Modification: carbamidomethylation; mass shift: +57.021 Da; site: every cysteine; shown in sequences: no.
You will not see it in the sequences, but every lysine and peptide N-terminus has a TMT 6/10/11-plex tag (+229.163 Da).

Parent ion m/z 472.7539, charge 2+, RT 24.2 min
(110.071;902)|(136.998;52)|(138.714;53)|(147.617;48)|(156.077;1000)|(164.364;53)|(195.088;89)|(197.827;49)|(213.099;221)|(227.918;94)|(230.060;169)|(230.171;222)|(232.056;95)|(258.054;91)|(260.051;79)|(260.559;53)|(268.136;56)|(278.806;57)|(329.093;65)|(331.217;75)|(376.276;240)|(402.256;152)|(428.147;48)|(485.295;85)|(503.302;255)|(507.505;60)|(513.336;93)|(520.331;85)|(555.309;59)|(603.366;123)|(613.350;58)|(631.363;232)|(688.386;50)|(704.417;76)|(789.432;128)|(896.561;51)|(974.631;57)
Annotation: [(156.077, "y1"), (213.099, "y2"), (331.217, "b1"), (402.256, "b2"), (503.302, "b3"), (631.363, "b4"), (789.432, "b6"), (195.088, "y2-H2O"), (485.295, "b3-H2O"), (613.350, "b4-H2O"), (603.366, "a4"), (110.071, "imm H"), (230.171, "whole tag")]
Leading candidate: TATQTGH
P(correct): 99%
Modifications: only the fixed ones
Precursor error: +0.7 ppm
Intensity explained: 66%
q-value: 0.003
From protein: Spartin (SPART, Q8N0X7)
Position in protein: 616-622
Neutral mass: 943.493 Da
Specificity: one end was not made by the enzyme
Residues whose order the peaks leave open: none

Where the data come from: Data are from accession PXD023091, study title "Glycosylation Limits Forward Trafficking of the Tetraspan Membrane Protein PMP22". Organism of origin: Homo sapiens. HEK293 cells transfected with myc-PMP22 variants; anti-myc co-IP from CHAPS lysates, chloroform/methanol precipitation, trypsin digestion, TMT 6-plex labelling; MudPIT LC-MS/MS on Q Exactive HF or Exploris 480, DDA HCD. Sample details: strain: HEK293; material: cell lysate; treatment: anti-myc co-immunoprecipitation (PMP22 bait); extract: anti-myc immunoprecipitate; method: TMT 6-plex, MudPIT LC-MS/MS. Digestion: trypsin. Tandem mass spectra were obtained by HCD.